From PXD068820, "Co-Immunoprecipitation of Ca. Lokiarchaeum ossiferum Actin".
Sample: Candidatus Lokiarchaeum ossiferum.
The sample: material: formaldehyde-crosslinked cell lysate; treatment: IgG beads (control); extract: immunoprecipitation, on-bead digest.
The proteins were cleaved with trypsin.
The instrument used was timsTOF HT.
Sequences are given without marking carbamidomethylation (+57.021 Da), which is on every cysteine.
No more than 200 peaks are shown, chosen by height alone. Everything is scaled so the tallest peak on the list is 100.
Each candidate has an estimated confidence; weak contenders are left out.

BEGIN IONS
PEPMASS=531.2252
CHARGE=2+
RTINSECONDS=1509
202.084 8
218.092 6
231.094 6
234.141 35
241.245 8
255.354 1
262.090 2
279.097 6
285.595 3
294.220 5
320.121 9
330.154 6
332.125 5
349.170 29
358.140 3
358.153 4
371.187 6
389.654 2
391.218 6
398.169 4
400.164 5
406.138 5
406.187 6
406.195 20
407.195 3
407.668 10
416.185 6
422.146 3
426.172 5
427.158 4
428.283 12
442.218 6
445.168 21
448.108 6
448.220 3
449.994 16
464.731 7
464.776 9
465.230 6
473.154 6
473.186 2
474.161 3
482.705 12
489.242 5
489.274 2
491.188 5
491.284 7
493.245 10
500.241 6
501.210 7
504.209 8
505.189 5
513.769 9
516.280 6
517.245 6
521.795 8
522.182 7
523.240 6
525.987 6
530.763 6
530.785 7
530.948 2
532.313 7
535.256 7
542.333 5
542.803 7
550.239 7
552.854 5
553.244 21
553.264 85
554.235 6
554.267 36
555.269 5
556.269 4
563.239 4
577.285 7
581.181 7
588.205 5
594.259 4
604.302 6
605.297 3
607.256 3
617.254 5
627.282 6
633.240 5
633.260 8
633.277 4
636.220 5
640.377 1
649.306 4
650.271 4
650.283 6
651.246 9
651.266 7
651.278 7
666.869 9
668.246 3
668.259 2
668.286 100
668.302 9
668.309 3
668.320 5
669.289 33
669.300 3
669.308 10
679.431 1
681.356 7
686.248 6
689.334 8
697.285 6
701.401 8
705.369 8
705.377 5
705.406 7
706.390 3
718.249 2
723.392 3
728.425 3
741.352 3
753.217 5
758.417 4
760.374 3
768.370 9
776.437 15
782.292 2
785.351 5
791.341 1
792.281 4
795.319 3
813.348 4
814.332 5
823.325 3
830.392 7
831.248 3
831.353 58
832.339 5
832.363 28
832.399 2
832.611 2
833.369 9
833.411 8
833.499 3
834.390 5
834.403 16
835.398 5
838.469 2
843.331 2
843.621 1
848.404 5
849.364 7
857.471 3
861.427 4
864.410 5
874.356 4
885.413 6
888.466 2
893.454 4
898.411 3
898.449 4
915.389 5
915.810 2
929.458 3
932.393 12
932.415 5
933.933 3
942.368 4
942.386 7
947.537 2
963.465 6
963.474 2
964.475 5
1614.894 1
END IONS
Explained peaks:
y2 234.141
y3 349.170
y4 406.195
y5 553.264
y6 668.286
y7 831.353
y7^2+ 416.185
y8 932.393
b2 231.094
y5-H2O 535.256
y6-H2O 650.283
y6-NH3 651.266
y7-H2O 813.348
y7-NH3 814.332
y7-NH3^2+ 407.668
y8-NH3 915.389
internal-DFG 320.121
y4 isotope 407.195
y5 isotope 554.267
y5 2nd isotope 555.269
y5 3rd isotope 556.269
y7 isotope 832.363
y7 2nd isotope 833.369
Putative peptide: ETYDFGDSK
Confidence: 0.99
PTMs: none | Molecular formula: C46H64N10O19 | Share of listed intensity explained: 37% | Bond coverage: 7 of 8 | Taxon: Candidatus Lokiarchaeum | Measured neutral mass: 1060.436 Da | Order not fixed by the main ion series: S8-K9